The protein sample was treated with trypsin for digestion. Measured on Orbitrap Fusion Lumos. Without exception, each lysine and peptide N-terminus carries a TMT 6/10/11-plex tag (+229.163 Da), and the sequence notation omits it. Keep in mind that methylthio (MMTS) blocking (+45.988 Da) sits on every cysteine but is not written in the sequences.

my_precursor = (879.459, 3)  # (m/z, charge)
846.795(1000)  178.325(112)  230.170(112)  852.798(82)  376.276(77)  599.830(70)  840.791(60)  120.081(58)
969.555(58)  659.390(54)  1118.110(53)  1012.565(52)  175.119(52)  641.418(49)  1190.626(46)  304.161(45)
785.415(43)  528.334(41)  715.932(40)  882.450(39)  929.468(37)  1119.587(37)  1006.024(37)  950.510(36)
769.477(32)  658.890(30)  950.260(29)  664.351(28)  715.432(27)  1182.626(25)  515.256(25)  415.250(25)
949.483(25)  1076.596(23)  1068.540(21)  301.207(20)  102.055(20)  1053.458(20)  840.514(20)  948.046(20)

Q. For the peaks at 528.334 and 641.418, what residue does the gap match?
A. With a residue mass of 113.084, leucine or isoleucine (L/I) matches the gap of 113.084.

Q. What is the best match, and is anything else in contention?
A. ANLLQAEIEELRATLEQT[+79.9663]ER
Confidence: secure
Competing matches: n/a

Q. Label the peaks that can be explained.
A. 102.06 = imm E, 175.12 = y1, 230.17 = tag ion, 301.21 = b1, 304.16 = y2, 415.25 = b2, 515.26 = y4-H3PO4, 528.33 = b3, 599.83 = y10-H3PO4++, 641.42 = b4, 664.35 = y11-H3PO4++, 769.48 = b5, 785.42 = y13-H3PO4++, 840.51 = b6, 846.80 = parent-H3PO4+++, 929.47 = y8-H3PO4, 948.05 = b15++, 949.48 = y16-H3PO4++, 969.56 = b7, 1006.02 = y17-H3PO4++, 1012.57 = b16++, 1076.60 = b17++, 1118.11 = b18-H3PO4++, 1119.59 = y19-H3PO4++, 1182.63 = b19-H3PO4++

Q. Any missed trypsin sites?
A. Yes: after R12 (1 in all).

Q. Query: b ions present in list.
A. b1, b2, b3, b4, b5, b6, b7, b15, b16 and b17.